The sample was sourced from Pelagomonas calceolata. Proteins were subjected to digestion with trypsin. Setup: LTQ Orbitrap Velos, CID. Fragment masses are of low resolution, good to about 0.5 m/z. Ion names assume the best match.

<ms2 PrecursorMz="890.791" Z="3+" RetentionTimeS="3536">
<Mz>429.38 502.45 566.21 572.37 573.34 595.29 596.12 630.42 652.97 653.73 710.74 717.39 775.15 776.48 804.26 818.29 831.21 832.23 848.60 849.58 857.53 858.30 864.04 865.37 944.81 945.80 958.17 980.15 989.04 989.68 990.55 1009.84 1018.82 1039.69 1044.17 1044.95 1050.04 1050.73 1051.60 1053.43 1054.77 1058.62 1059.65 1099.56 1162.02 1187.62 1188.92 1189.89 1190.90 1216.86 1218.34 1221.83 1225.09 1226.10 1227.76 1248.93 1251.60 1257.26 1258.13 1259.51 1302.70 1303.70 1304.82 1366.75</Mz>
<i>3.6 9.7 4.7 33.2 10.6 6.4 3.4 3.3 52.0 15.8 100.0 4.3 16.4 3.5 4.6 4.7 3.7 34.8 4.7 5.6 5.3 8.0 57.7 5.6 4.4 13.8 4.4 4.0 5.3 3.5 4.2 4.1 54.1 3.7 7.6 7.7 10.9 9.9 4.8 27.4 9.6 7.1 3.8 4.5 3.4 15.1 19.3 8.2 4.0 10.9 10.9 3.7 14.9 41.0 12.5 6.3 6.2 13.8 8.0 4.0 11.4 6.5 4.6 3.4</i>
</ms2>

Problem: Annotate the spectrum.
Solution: y(4)+ = 566.21, y(10)+ = 1251.60, y(11)+ = 1366.75, y(15)++ = 1050.04, b(4)+ = 572.37, b(8)++ = 652.97, b(9)++ = 710.74, b(10)++ = 775.15, b(11)++ = 832.23, b(13)++ = 945.80, b(14)++ = 989.04, b(15)++ = 1053.43, b(18)++ = 1248.93, y(8)-H2O+ = 990.55, a(3)+ = 429.38, b(4)+ isotope = 573.34

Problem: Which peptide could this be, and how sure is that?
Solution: {"(+229.16)-GGLDFLK(+229.16)DDENINSQPFM(+15.99)R": "very high"}

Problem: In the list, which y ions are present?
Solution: y4, y10, y11 and y15.